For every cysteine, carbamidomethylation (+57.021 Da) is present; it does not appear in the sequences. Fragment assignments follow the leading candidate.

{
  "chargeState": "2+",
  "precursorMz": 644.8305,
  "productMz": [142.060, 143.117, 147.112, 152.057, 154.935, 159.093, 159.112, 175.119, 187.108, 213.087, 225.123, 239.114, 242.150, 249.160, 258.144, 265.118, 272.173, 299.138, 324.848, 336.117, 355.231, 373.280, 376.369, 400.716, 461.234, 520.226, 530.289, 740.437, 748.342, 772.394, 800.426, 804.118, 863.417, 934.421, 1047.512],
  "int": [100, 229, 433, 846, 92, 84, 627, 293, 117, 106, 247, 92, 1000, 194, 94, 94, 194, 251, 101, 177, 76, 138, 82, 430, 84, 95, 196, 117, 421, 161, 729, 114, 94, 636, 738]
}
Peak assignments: b2 (242.150), y9 (1047.512), y8 (934.421), y1 (147.112), y7 (748.342), b2-NH3 (225.123), y2-H2O (258.144), y4 (461.234), imm W (159.093), b3 (355.231)
Candidate sequences:
1) LQLWDTAGQEK - 99%
Calculated monoisotopic mass: 1287.6459 Da | Matched intensity: 40% | Backbone bonds with an ion: 5 of 10 | Protein's organism: Caenorhabditis elegans | Order taken from the database: L1-Q2, D5-A7, G8-E10

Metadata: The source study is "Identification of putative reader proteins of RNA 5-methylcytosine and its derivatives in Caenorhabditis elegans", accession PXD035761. The analysed material came from Caenorhabditis elegans. The sample: material: whole worm lysate, RNA bait pulldown; time: gravid adult; medium: NGM plates with E. coli HB101. The protein sample was treated with trypsin for digestion. For these measurements the instrument was Q Exactive. The software merged each recognised isotope cluster into one peak at charge 1.